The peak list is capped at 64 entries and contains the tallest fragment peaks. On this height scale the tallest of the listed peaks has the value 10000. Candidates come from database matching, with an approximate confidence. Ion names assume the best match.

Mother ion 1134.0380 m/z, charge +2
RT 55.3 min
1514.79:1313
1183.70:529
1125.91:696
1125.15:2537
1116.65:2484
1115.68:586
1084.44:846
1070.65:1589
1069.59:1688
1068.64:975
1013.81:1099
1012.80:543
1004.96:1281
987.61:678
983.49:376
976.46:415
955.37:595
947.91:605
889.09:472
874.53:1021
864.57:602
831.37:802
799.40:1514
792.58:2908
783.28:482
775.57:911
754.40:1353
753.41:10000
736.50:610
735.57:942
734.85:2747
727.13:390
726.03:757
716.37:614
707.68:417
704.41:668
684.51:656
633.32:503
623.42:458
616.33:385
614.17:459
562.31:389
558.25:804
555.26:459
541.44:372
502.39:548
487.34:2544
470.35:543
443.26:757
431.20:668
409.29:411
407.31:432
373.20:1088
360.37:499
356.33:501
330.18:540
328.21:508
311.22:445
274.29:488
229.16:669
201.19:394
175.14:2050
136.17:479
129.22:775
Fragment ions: 175.14 y1; 373.20 y3; 487.34 y4; 616.33 y5; 753.41 y6; 955.37 y8; 1084.44 y9; 734.85 y12(2+); 792.58 y13(2+); 1013.81 y17(2+); 470.35 b4; 684.51 b6; 799.40 b7; 1068.64 b9; 1183.70 b10; 1514.79 b13; 311.22 a3; 541.44 a5; 1125.15 precursor-18(2+); 754.40 y6 iso1
Possible peptides:
1. KLPMVDDLRDESDHENPTR, probability 0.99
PTMs: none
Error: -1.5 ppm
Share of listed intensity explained: 53%
Bond coverage: 12 of 18

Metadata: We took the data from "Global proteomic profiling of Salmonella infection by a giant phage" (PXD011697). Sample origin: Salmonella phage SPN3US. Sample details: material: cells; medium: M9CA medium with glucose. Digested with trypsin. The instrument in this experiment was Orbitrap Fusion Lumos. Fragments were measured at unit resolution, so match them within 0.5 m/z.